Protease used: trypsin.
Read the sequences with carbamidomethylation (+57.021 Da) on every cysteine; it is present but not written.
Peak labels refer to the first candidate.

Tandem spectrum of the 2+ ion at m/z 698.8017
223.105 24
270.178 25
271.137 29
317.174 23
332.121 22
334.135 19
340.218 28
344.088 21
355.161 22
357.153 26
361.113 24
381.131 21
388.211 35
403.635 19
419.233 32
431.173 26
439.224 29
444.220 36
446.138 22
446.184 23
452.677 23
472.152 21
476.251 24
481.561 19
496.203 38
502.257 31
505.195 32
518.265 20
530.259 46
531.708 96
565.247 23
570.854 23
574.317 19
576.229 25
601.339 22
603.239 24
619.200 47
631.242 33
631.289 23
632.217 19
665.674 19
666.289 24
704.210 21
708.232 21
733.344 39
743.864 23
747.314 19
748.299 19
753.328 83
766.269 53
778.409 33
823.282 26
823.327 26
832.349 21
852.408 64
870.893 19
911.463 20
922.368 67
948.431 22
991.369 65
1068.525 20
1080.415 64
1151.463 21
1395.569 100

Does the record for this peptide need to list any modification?
No modifications to list.

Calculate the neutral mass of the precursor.
1395.589 Da, where the mass equals 2 times (m/z − 1.00728).

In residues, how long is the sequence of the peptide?
The peptide is 14 residues long.

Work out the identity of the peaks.
271.137 = AAAG internal, 361.113 = b3, 472.152 = b4-18, 574.317 = y7, 619.200 = b5, 766.269 = b6, 778.409 = y9, 823.282 = b7, 922.368 = b8, 991.369 = b9-18, 1080.415 = b10, 1151.463 = b11

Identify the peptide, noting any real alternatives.
1. ACEEEFGVSAAAGV (99%)

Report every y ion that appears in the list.
y7 and y9.

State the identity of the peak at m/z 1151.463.
Identity of m/z 1151.463: b11 - the first 11 residues (ACEEEFGVSAA), charge 1+.

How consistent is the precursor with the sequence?
Calculated m/z 698.8061 implies an error of -6.3 ppm.